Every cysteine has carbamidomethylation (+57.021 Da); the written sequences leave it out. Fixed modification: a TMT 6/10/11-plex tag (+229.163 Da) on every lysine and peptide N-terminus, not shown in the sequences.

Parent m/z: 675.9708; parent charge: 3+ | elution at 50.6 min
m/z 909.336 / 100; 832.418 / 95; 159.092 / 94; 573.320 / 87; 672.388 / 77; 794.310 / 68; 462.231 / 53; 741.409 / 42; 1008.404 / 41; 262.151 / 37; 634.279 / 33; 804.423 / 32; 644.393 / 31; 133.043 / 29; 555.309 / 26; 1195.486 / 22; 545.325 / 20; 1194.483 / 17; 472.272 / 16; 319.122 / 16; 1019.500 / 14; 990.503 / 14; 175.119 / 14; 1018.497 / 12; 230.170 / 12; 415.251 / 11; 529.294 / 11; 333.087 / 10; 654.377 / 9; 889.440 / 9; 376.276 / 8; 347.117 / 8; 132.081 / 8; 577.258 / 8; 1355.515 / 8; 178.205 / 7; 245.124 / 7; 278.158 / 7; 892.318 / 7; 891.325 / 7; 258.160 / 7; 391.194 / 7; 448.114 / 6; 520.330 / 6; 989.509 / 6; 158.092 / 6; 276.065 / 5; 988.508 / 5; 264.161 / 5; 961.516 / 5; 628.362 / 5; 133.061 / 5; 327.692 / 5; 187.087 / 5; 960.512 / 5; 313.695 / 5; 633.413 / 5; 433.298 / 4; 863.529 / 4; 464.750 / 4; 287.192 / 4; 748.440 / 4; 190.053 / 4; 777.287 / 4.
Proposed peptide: GQGTVCWVDCGDAESR, probability 0.99
PTMs: only the fixed ones | Elemental formula: C79[13C]4H129N24[15N]O30S2 | Error: +1.1 ppm | Cleavages seen: 15 of 15 | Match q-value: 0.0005 | Protein: Protein disulfide-isomerase A5 (Pdia5, Q921X9) | Organism: Mus musculus | Precursor neutral mass: 2024.891 Da | Order taken from the database: none
Marked peaks:
y1 +R 175.119
y2 +S 262.151
y3 +E 391.194
y4 +A 462.231
y5 +D 577.258
y6 +G 634.279
y7 +C 794.310
y8 +D 909.336
y9 +V 1008.404
y10 +W 1194.483
b1 +G 287.192
b2 +Q 415.251
b3 +G 472.272
b4 +T 573.320
b5 +V 672.388
b6 +C 832.418
b7 +W 1018.497
y1-NH3 158.092
y2-NH3 245.124
y7-NH3 777.287
y8-H2O 891.325
y8-NH3 892.318
b4-H2O 555.309
b5-H2O 654.377
a4 545.325
a5 644.393
a6 804.423
a7 990.503
internal DC 276.065
internal CW-CO 319.122
internal DCG 333.087
internal CW 347.117
internal DCGD 448.114
C(cam) immonium 133.043
W immonium 159.092
tag ion 230.170
b7 13C 1019.500
y10 13C 1195.486

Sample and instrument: Source organism: Mus musculus. Sample details: run type: fraction series; material: liver; genotype: Hlcs floxed; time: 24 h fasted; tmt mix: eGFP-injected control and iCre-injected Hlcs liver knockout; fraction: 22. The protease used was trypsin. The spectra come from Orbitrap Fusion Lumos, and fragmentation was by HCD.